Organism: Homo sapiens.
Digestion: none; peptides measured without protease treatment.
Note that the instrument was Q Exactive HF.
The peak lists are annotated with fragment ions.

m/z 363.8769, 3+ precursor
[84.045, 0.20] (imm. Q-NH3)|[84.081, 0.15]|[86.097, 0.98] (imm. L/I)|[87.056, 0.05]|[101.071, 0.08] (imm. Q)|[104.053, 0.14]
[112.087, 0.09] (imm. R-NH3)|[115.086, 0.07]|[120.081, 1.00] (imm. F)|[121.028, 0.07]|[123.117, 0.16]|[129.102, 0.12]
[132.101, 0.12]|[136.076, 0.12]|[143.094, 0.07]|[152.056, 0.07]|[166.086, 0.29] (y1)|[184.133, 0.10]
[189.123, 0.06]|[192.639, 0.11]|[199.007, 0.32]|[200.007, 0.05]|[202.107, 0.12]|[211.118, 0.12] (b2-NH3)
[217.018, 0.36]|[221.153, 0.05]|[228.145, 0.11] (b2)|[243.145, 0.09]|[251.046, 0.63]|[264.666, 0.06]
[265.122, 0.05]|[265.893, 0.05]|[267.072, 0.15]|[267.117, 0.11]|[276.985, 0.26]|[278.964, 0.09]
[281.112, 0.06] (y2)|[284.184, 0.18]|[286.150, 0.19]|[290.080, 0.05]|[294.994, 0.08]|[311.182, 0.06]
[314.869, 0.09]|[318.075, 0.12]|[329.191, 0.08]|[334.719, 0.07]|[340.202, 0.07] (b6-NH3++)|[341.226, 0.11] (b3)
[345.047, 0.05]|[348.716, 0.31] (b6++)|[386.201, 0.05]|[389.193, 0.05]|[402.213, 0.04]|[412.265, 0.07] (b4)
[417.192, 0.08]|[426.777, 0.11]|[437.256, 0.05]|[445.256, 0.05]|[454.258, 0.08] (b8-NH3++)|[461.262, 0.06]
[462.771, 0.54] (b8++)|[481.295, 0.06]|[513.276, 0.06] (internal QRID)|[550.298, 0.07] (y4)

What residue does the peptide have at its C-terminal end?
Phenylalanine, written F.

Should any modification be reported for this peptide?
No.

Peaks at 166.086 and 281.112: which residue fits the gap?
The step is 115.026; aspartate (D) has residue mass 115.027 and matches it.

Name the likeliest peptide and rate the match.
ARLAQRIDF
How sure: 98%